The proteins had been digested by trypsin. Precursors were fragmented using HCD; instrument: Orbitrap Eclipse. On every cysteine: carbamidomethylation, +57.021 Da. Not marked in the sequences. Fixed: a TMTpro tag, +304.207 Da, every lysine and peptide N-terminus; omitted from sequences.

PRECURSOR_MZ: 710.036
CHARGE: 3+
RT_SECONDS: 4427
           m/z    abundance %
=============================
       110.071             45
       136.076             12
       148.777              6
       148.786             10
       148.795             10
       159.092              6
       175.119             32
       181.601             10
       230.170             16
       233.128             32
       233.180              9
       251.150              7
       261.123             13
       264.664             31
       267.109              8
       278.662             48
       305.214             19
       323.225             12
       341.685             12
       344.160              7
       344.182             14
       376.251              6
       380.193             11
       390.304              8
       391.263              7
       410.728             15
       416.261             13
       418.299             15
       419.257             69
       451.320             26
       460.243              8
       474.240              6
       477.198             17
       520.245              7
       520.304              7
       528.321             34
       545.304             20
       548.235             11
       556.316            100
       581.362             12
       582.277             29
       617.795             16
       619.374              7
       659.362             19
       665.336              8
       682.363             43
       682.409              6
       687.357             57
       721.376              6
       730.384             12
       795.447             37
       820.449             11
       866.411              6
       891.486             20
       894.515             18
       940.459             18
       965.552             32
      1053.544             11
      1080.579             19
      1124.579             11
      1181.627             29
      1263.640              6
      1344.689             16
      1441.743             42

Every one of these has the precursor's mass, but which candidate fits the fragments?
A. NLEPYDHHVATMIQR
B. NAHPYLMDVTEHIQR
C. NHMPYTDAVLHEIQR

Answer: C
Looking at matched b and y ions, we get 3 for A, 5 for B and 21 for C.

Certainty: 99%
What each peak is:
* 175.119 = y1
* 416.261 = y3
* 545.304 = y4
* 682.363 = y5
* 341.685 = y5^2+
* 795.447 = y6
* 894.515 = y7
* 965.552 = y8
* 1080.579 = y9
* 1181.627 = y10
* 1344.689 = y11
* 1441.743 = y12
* 721.376 = y12^2+
* 419.257 = b1
* 556.316 = b2
* 278.662 = b2^2+
* 687.357 = b3
* 344.182 = b3^2+
* 474.240 = b5^2+
* 582.277 = b7^2+
* 617.795 = b8^2+
* 665.336 = y5-NH3
* 391.263 = a1
* 528.321 = a2
* 659.362 = a3
* 233.128 = internal PY-CO
* 251.150 = internal LH
* 261.123 = internal PY
* 267.109 = internal HE
* 380.193 = internal LHE
* 477.198 = internal PYTD
* 548.235 = internal PYTDA
* 110.071 = immonium H
* 136.076 = immonium Y
* 305.214 = whole tag